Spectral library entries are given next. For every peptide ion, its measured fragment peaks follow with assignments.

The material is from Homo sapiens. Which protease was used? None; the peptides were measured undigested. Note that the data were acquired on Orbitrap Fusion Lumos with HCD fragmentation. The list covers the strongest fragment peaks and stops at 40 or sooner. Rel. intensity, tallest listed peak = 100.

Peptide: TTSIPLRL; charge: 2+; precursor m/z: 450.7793
110.071   4%
116.071   7%
120.081   10%
123.117   8%
129.102   6%
130.086   21%
136.075   5%
155.118   4%
157.097   11%
159.076   4%
173.092   9%
173.128   6%
175.108   31% = a2
178.222   4%
184.133   5%
185.092   10% = b2-H2O
202.107   6%
203.102   15% = b2
211.144   4% = int(IP)
216.123   3%
228.097   6%
249.674   9% = y4^2
250.154   4%
254.113   12%
272.124   21% = b3-H2O
290.134   5% = b3
304.161   4%
322.186   4%
339.203   3%
385.255   10%
419.760   5%
433.317   6%
481.313   9% = y4-NH3
498.340   99% = y4
585.372   11%
611.424   18% = y5
627.397   4%
698.456   100% = y6
728.444   6%
799.502   5% = y7
Reliability: very high, 99%

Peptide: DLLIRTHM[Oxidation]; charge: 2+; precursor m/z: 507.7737
110.071   6% = imm(H)
129.102   22%
136.076   21%
166.053   26% = y1
183.113   7%
201.123   100% = a2
229.118   49% = b2
233.129   6%
342.202   16% = b3
361.719   15% = y6-CH4SO^2
393.718   30% = y6^2
409.245   6%
411.253   21%
418.261   9% = y7-CH4SO^2
425.251   9% = b7^2
426.211   21%
443.178   9%
450.260   14% = y7^2
475.775   44% = precursor-CH4SO^2
480.304   6%
496.263   11% = y4-CH4SO
498.775   22%
560.262   26% = y4
593.388   8%
606.241   11%
609.347   28% = y5-CH4SO
611.389   9% = b5
621.384   7%
673.346   59% = y5
712.436   10% = b6
722.432   36% = y6-CH4SO
754.362   14%
768.419   7% = y6-H2O
786.430   67% = y6
795.402   6%
821.500   7% = a7
849.495   27% = b7
851.415   12%
866.432   6%
867.509   9%
Reliability: very high, 99%

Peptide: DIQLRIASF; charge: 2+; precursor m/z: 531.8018
120.081   19% = imm(F)
132.102   15%
136.076   6%
166.086   35% = y1
201.123   97% = a2
203.139   10%
207.113   5%
217.134   7%
229.118   15% = b2
245.129   4%
253.118   32% = y2
338.135   4%
357.177   9% = b3
371.240   5%
408.740   18% = y7-H2O^2
457.758   9%
474.755   5%
565.346   5%
579.278   6%
582.373   5%
593.341   21% = y5
597.288   4%
626.363   18% = b5
652.378   5%
669.404   7%
670.390   12%
706.425   48% = y6
711.452   6% = a6
739.447   12% = b6
742.341   6%
760.351   8%
782.489   14% = a7
810.484   37% = b7
816.474   9% = y7-H2O
817.459   31% = y7-NH3
834.484   100% = y7
869.521   5% = a8
879.507   6% = b8-H2O
897.516   22% = b8
957.553   5%
Reliability: very high, 99%

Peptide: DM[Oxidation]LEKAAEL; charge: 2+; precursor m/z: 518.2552
110.071   28%
120.081   16%
129.102   56%
132.102   66% = y1
136.076   39%
166.053   12%
171.077   19%
173.129   13%
178.216   13%
182.045   100%
182.081   21%
197.129   18%
199.071   23% = b2-CH4SO
201.087   13% = int(AE)
243.134   63% = y2-H2O
246.043   26%
263.070   84% = b2
281.051   13%
299.061   27%
376.155   16% = b3
400.219   20% = int(EKAA)
442.266   14% = int(LEKA)
449.299   17%
453.182   13%
459.698   13%
474.702   24%
486.256   35% = precursor-CH4SO^2
505.196   19% = b4
508.824   12%
513.304   23% = y5-H2O
529.263   12%
531.316   25% = y5
642.347   41% = y6-H2O
660.357   48% = y6
704.325   16% = b6
711.366   13% = b7-CH4SO
773.441   71% = y7
775.366   34% = b7
897.590   30%
904.405   38% = b8
Reliability: very high, 99%

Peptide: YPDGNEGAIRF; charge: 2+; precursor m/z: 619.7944
110.071   11%
120.081   15% = imm(F)
129.102   10%
136.076   62% = imm(Y)
165.055   7%
166.053   8%
166.086   5% = y1
182.081   11%
185.092   6% = int(PD-CO)
213.087   14% = int(PD)
229.154   5%
233.128   14% = a2
261.123   8% = b2
322.187   8% = y2
376.152   7% = b3
407.138   5%
425.149   5%
435.271   5% = y3
455.723   7%
464.728   8%
489.682   7%
515.756   5%
529.257   5% = y10-H2O^2
529.750   10% = y10-NH3^2
537.254   5% = b10^2
538.261   100% = y10^2
546.261   7%
563.330   33% = y5
567.107   6%
649.300   6%
692.374   16% = y6
761.398   10%
787.379   8%
806.413   9% = y7
826.449   5%
833.382   5%
863.437   44% = y8
936.418   5%
978.464   82% = y9
1075.516   23% = y10
Reliability: very high, 99%